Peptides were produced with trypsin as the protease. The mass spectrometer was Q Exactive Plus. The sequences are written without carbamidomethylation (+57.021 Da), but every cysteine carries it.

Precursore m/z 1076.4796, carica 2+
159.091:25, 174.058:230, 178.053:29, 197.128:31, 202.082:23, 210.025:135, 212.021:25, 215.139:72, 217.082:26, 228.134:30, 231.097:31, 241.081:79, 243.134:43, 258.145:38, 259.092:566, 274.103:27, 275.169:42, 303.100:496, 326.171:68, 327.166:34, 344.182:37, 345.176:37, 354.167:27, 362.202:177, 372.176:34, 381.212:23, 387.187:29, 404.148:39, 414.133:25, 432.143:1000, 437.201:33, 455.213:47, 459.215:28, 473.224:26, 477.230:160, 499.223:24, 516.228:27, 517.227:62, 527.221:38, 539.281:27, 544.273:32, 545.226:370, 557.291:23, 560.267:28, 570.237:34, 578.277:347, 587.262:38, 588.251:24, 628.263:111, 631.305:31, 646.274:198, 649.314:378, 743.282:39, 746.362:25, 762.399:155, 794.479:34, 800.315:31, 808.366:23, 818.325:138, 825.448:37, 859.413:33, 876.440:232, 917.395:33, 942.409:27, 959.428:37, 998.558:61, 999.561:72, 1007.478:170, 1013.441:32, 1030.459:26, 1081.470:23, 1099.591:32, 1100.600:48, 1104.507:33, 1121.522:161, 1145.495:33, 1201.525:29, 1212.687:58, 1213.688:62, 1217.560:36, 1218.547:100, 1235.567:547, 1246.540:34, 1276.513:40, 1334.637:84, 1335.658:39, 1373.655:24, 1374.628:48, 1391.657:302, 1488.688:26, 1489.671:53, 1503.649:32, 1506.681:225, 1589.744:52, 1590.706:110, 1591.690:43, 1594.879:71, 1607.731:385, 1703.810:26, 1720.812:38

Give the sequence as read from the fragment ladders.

The precursor at m/z 1076.4796, charge 2+, has a neutral mass of 2150.945 Da.

y ladder, starting at 19.018 for water plus a proton, read from the C-terminus:
y2 275.169: +256.151 = maybe K + Q; order not shown
y3 362.202: +87.033 = S
y4 477.230: +115.028 = D
y5 578.277: +101.047 = T
y6 649.314: +71.037 = A
y7 762.399: +113.085 = L/I
y8 876.440: +114.041 = N
y9 1007.478: +131.038 = M
y10 1121.522: +114.044 = N
y11 1235.567: +114.045 = N
y12 1334.637: +99.070 = V
y13 1391.657: +57.020 = G
y14 1506.681: +115.024 = D
y15 1607.731: +101.050 = T
y16 1720.812: +113.081 = L/I
Gap from the last y ion to MH+: 431.14 = a gap, left open

b ions in order from the N-terminus, measured from a proton (1.007):
b1 174.058: +173.051 = M with the terminal +42.01
b2 303.100: +129.042 = E
b3 432.143: +129.043 = E
b4 545.226: +113.083 = L/I
b5 646.274: +101.048 = T
b7 818.325: +172.051 = maybe D + G; order not shown
b8 917.395: +99.070 = V
b 1276.513: +359.118 = a gap, left open
b 1503.649: +227.136 = maybe A + R, or L/I + N, or Q + V; order not shown

That gives [Acetyl]-MEELTDGVNNMNLATDS[256.151]; these steps do not settle the rest. L stands for leucine or isoleucine, which have the same mass.

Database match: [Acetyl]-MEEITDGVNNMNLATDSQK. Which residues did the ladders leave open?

256.151: QK, 256.154 by calculation
Whole peptide: calculated 2150.946 Da, measured 2150.945.

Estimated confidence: 0.99
Ions assigned: 174.058 -> b1, 197.128 -> int(IT-H2O), 215.139 -> int(IT), 217.082 -> int(TD), 228.134 -> int(NL), 231.097 -> int(EE-CO), 241.081 -> int(EE-H2O), 243.134 -> int(EI), 258.145 -> y2-NH3, 259.092 -> int(EE), 274.103 -> int(TDG), 275.169 -> y2, 303.100 -> b2, 326.171 -> int(EIT-H2O), 344.182 -> int(EIT), 345.176 -> y3-NH3, 354.167 -> int(EEI-H2O), 362.202 -> y3, 372.176 -> int(EEI), 387.187 -> int(ITDG), 404.148 -> a3, 414.133 -> b3-H2O, 432.143 -> b3, 459.215 -> y4-H2O, 473.224 -> int(EEIT), 477.230 -> y4, 527.221 -> b4-H2O, 545.226 -> b4, 560.267 -> y5-H2O, 578.277 -> y5, 628.263 -> b5-H2O, 631.305 -> y6-H2O, 646.274 -> b5, 649.314 -> y6, 762.399 -> y7, 800.315 -> b7-H2O, 818.325 -> b7, 859.413 -> y8-NH3, 876.440 -> y8, 917.395 -> b8, 1007.478 -> y9, 1121.522 -> y10, 1217.560 -> y11-H2O, 1218.547 -> y11-NH3, 1235.567 -> y11, 1276.513 -> b11, 1334.637 -> y12, 1373.655 -> y13-H2O, 1374.628 -> y13-NH3, 1391.657 -> y13, 1503.649 -> b13, 1506.681 -> y14, 1590.706 -> y15-NH3, 1607.731 -> y15, 1720.812 -> y16